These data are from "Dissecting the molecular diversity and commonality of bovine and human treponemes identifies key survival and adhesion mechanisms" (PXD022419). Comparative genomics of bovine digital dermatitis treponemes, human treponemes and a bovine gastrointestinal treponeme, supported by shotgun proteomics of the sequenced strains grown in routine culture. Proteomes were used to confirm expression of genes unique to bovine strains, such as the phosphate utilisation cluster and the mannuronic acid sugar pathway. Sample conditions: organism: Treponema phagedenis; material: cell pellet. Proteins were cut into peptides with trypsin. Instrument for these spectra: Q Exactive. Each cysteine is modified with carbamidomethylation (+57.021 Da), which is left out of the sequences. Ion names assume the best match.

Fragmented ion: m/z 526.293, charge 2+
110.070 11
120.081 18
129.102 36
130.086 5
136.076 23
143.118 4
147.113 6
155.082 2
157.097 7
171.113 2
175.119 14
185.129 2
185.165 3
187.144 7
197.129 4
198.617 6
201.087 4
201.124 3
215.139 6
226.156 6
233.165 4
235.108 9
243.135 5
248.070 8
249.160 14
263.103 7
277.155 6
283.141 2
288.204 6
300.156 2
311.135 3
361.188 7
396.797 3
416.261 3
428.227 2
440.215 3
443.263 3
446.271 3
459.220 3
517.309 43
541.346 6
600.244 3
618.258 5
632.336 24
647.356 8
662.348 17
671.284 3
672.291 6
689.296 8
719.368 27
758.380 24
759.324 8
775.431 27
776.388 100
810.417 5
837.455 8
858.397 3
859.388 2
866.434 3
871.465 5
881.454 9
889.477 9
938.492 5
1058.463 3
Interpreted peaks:
mz,ion
136.08,immonium Y
175.12,y1
249.16,a2
277.16,b2
288.20,y2
446.27,y4
662.35,y6
775.43,y7
938.49,y8
Sequences that fit:
1. LYLSEGTIR 99%
Monoisotopic mass: 1050.5710 Da
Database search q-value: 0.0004
From protein: Response regulator receiver domain protein (FUT82_15290, A0A0B7GZ95)
Order not shown by the fragments: S4-E5, G6-T7
Probably co-isolated: SCIEGAALGSDTQLR [z=3] - b2 248.07, y3 416.26, y4 517.31, b6 618.26, y5 632.34, b7 689.30, y6 719.37, y7 776.39, y8 889.48